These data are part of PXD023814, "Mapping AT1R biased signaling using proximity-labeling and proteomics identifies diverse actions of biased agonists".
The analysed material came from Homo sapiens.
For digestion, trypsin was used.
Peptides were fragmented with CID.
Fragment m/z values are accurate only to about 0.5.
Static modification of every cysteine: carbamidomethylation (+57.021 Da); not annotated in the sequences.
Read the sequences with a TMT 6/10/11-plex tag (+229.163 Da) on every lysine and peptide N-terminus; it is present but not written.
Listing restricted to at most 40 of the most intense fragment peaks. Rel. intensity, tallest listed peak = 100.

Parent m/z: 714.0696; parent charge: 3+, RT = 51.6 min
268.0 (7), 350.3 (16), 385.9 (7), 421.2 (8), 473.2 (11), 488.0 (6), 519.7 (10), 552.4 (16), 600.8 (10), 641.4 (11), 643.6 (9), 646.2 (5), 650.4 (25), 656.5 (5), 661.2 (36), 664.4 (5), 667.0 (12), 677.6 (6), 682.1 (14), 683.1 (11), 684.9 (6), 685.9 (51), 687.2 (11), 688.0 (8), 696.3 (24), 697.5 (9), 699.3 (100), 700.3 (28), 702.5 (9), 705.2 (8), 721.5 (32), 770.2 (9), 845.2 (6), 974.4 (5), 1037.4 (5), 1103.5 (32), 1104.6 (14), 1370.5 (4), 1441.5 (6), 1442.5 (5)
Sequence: TTTLAQEEPVAAPEPK (confidence 99%)
Mods: only the fixed ones
Precursor mass error: +1.9 ppm
Protein match: Serine/arginine repetitive matrix protein 1 (SRRM1, Q8IYB3)
Location: 854-869
Precursor neutral mass: 2139.187 Da
Termini: one end was not made by the enzyme
Ions assigned:
268.0 7 ?
350.3 16 y4^2
385.9 7 y5^2
421.2 8 y6^2
473.2 11 y2
488.0 6 ?
519.7 10 y8^2
552.4 16 b8^2
600.8 10 b9^2
641.4 11 b10-18^2
643.6 9 ?
646.2 5 b4
650.4 25 b10^2
656.5 5 ?
661.2 36 ?
664.4 5 ?
667.0 12 ?
677.6 6 ?
682.1 14 ?
683.1 11 ?
684.9 6 ?
685.9 51 b11^2
687.2 11 ?
688.0 8 ?
696.3 24 ?
697.5 9 ?
699.3 100 y4
700.3 28 y4 isotope
702.5 9 ?
705.2 8 ?
721.5 32 b12^2
770.2 9 y5
845.2 6 b6
974.4 5 b7
1037.4 5 y8
1103.5 32 b8
1104.6 14 b8 isotope
1370.5 4 b11
1441.5 6 b12
1442.5 5 b12 isotope